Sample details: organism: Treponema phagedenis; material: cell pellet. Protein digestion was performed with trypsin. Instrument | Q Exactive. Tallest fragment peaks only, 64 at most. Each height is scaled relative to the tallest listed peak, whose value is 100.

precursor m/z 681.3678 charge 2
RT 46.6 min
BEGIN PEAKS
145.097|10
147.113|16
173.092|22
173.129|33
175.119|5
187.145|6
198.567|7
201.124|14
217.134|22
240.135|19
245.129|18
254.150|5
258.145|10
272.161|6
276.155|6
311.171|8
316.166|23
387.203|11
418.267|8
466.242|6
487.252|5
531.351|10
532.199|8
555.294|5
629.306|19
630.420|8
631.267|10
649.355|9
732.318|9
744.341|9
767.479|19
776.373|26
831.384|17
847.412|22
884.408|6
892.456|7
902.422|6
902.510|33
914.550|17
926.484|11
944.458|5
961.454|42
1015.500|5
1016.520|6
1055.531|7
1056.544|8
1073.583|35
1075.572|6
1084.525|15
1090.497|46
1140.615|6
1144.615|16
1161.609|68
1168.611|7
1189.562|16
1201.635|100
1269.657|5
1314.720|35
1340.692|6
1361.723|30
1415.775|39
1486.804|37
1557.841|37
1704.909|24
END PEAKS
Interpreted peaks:
* 147.113 = y1 +K
* 418.267 = y4 +SAL
* 531.351 = y5 +I
* 630.420 = y6 +V
* 767.479 = y7 +H
* 914.550 = y8 +F
* 1161.609 = y10 +SC(cam)
* 201.124 = b2 +SI
* 732.318 = b6
* 831.384 = b7 +V
* 1084.525 = b10-H2O
* 173.129 = a2
* 1361.723 = prec
* 532.199 = int SC(cam)FH
Best match: SISC(cam)FHVISALK [0.99]
PTMs: carbamidomethylation on C4
Calculated mass: 1360.7173 Da
Bonds covered: 7 of 11
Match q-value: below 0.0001
Stretches of unproven order: S1-I2, S3-C4, S9-L11
Likely also present: TAVENAFYQYR (2+), giving b2 173.092, y1 175.119, b3 272.161, y3 466.242, y4 629.306, y5 776.373, y6 847.412, y7 961.454, y8 1090.497, y9 1189.562